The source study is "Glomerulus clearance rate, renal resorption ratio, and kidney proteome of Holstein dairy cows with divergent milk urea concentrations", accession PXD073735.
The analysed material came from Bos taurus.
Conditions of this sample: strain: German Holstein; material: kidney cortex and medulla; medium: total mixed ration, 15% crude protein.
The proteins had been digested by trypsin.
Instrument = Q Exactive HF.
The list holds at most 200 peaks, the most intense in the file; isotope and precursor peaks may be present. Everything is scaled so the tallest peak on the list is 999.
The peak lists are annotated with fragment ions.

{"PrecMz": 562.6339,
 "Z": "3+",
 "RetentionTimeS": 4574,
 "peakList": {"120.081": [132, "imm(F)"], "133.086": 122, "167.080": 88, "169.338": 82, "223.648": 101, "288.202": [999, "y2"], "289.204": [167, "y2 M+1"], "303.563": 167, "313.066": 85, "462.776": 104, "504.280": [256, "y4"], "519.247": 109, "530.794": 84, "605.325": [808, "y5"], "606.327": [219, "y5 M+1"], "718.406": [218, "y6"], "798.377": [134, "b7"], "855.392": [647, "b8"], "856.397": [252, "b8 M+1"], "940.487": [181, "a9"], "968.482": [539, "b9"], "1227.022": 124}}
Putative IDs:
* [Formyl]-VLSEHGFGLITTDIR: 35%
Observed mass: 1684.880 Da